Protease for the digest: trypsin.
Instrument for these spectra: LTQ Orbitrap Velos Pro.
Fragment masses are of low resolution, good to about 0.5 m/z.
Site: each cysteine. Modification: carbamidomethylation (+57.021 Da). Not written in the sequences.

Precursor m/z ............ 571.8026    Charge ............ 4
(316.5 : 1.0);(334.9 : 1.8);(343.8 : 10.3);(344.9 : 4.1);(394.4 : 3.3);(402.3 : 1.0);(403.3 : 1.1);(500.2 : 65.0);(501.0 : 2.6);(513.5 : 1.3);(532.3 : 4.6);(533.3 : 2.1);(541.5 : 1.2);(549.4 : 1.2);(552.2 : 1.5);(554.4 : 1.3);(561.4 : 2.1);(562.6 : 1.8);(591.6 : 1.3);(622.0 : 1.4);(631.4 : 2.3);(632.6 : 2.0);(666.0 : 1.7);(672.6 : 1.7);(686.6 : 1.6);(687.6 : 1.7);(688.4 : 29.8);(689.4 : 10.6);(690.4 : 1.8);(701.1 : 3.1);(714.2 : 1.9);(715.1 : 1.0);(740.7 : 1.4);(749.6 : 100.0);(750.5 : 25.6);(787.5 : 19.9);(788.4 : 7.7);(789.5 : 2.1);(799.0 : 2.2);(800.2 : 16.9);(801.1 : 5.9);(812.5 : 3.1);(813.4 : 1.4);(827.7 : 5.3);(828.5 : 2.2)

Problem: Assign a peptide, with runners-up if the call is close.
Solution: {"RFVEVGVPGYHIEDQRPGTK": "firm"}

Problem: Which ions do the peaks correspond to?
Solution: [(343.8, "y6++"), (500.2, "y13+++"), (532.3, "b4+"), (533.3, "b4+ isotope"), (631.4, "b5+"), (688.4, "b6+"), (689.4, "b6+ isotope"), (701.1, "y12++"), (749.6, "y13++"), (787.5, "b7+"), (788.4, "b7+ isotope"), (799.0, "y14++"), (800.2, "b14++"), (827.7, "y15++")]

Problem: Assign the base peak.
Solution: The peak at m/z 749.6 is the ion y13++, which here means the last 13 residues (PGYHIEDQRPGTK), charge 2+.

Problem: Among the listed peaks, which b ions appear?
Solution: b4, b5, b6, b7 and b14.

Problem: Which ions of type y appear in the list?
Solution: y6, y12, y13, y14 and y15.

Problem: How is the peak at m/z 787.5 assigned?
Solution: m/z 787.5: b7+, the first 7 residues (RFVEVGV), charge 1+.